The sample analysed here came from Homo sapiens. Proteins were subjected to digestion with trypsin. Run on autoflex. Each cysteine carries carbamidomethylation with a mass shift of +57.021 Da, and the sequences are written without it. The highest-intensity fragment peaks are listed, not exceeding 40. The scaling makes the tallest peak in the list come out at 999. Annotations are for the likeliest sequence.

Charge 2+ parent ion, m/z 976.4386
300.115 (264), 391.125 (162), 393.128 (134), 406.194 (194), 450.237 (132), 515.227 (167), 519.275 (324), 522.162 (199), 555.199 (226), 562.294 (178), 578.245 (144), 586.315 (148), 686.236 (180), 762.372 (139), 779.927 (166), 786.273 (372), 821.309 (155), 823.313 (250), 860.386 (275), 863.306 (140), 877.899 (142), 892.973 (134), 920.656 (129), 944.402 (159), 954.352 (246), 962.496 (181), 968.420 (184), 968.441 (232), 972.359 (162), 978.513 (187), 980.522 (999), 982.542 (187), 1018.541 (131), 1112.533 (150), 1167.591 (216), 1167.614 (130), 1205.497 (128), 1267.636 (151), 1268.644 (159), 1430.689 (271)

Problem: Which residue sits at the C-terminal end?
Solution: K (lysine).

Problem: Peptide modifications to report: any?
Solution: Nope.

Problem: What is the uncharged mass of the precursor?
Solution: Computed: 1950.863 Da. Method: (m/z − 1.00728) × 2.

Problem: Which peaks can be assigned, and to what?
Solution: y4 at 406.194; y5 +L at 519.275; y9 at 980.522; y11 +TW at 1267.636; y12 +Y at 1430.689; y14++ +CE at 860.386; b3 +MTC at 393.128; b4 +E at 522.162; b6 +YT at 786.273; b7 +W at 972.359; y9-H2O at 962.496; b7-H2O at 954.352; TCE internal at 391.125; y11 isotope at 1268.644

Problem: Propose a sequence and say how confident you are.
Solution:
#1 MTCEYTWPNHLLGSDK | very strong

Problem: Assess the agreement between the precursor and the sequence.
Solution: We calculate m/z 976.4375, so the error is +1.1 ppm.

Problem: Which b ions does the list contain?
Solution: b3, b4, b6 and b7.